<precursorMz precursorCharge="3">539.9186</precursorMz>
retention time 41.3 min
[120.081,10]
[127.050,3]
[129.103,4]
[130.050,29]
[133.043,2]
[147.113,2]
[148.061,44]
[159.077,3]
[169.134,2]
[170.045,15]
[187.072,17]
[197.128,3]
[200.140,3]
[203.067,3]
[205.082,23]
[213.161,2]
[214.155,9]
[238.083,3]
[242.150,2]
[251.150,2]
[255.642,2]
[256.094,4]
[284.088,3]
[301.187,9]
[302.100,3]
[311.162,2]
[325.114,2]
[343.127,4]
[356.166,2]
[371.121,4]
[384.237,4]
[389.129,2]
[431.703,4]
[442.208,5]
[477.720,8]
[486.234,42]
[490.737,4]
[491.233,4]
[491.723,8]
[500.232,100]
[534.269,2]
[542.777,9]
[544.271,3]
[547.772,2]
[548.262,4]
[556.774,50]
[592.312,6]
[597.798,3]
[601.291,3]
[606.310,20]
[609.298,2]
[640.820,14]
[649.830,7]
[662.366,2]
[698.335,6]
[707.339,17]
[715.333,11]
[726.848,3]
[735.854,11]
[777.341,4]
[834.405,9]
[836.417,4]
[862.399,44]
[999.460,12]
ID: RINC[+57.0215]GNFHLVSDGE
Confidence: firm, 99%
Chemical formula: C67H104N22O23S
Calculated monoisotopic mass: 1616.7365 Da
Precursor mass error: -1.6 ppm
Matched intensity: 74%
Cleavages seen: 11 of 13
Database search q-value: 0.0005
Protein: DNA, SC038 (AO090038000258, Q2U2Z5)
Position in protein: 98-111
Protein's organism: Aspergillus oryzae
Precursor neutral mass: 1616.734 Da
Peptide ends: one end was not made by the enzyme
Stretches of unproven order: R1-N3
What each peak is: 120.081 imm. F, 130.050 y1-H2O, 133.043 imm. C(cam), 148.061 y1, 187.072 y2-H2O, 203.067 int SD, 205.082 y2, 213.161 int LV, 251.150 int HL, 302.100 y3-H2O, 384.237 b3, 389.129 y4-H2O, 431.703 b7^2+, 491.233 b8-H2O^2+, 491.723 b8-NH3^2+, 500.232 b8^2+, 544.271 b4, 547.772 b9-H2O^2+, 548.262 b9-NH3^2+, 556.774 b9^2+, 597.798 b10-NH3^2+, 601.291 b5, 606.310 b10^2+, 640.820 b11-H2O^2+, 649.830 b11^2+, 698.335 b12-H2O^2+, 707.339 b12^2+, 715.333 b6, 726.848 b13-H2O^2+, 735.854 b13^2+, 834.405 a7, 862.399 b7, 999.460 b8

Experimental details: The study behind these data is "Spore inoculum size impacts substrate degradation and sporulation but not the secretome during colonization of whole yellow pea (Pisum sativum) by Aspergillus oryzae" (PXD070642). Organisms in this study: Lathyrus oleraceus and Aspergillus oryzae RIB40. Conditions of this sample: material: aqueous extract of colonized pea; time: 7 days; medium: whole yellow pea (solid-state fermentation). Enzyme used for proteolysis: trypsin. Data acquired on Orbitrap Exploris 480.